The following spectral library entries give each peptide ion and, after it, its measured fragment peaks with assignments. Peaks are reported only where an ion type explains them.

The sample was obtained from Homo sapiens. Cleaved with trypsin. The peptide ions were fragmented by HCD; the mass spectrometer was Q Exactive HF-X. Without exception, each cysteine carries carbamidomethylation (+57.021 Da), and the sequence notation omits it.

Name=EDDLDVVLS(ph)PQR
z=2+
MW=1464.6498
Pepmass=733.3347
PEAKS
201.124/17 [internal-DL-CO] | 217.083/6 [a2] | 226.120/6 [internal-PQ] | 227.066/20 [b2-H2O] |
229.118/15 [internal-DL] | 245.077/10 [b2] | 342.093/42 [b3-H2O] | 344.146/24 [internal-DDL] |
360.104/38 [b3] | 400.230/56 [y3] | 445.195/5 [a4] | 455.178/18 [b4-H2O] |
459.175/13 [internal-DDLD] | 469.253/28 [y4-H3PO4] | 473.191/6 [b4] | 549.219/11 [y4-H2O] |
567.227/16 [y4] | 570.206/39 [b5-H2O] | 582.337/83 [y5-H3PO4] | 588.215/15 [b5] |
669.269/9 [b6-H2O] | 680.315/19 [y5] | 681.408/100 [y6-H3PO4] | 687.285/12 [b6] |
779.384/35 [y6] | 878.455/26 [y7] | 895.501/83 [y8-H3PO4] | 993.478/25 [y8] |
1008.582/16 [y9-H3PO4] | 1106.566/7 [y9] | 1123.619/11 [y10-H3PO4]
Confidence: 99%

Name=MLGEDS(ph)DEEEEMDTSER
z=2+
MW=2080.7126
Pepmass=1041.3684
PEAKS
217.137/100 [a2] | 245.132/41 [b2] | 300.156/9 [internal-LGE] | 302.154/22 [b3] |
304.162/10 [y2] | 391.195/33 [y3] | 431.197/11 [b4] | 492.243/64 [y4] |
607.268/63 [y5] | 730.272/11 [b7-H3PO4] | 738.311/62 [y6] | 859.310/10 [b8-H3PO4] |
867.354/77 [y7] | 870.311/28 [y15-H3PO4++] | 978.387/14 [y8-H2O] | 996.397/72 [y8] |
1107.433/14 [y9-H2O] | 1125.439/68 [y9] | 1236.470/19 [y10-H2O] | 1254.479/38 [y10] |
1369.510/19 [y11] | 1438.529/32 [y12-H3PO4] | 1536.509/13 [y12] | 1553.559/66 [y13-H3PO4] |
1739.627/40 [y15-H3PO4] | 1837.600/12 [y15]
Confidence: 99%

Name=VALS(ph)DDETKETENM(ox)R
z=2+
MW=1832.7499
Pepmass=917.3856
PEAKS
436.197/5 [y3] | 468.245/3 [b5-H3PO4] | 583.275/4 [b6-H3PO4] | 602.293/4 [y5-CH4SO] |
666.284/10 [y5] | 712.316/3 [b7-H3PO4] | 726.797/6 [y12-H3PO4++] | 731.334/7 [y6-CH4SO] |
783.341/21 [y13-H3PO4++] | 795.341/11 [y6] | 818.861/13 [y14-H3PO4++] | 868.396/100 [p-H3PO4++] |
923.438/6 [y7] | 1024.475/8 [y8] | 1070.499/4 [b10-H3PO4] | 1153.518/5 [y9] |
1268.554/3 [y10]
Confidence: 99%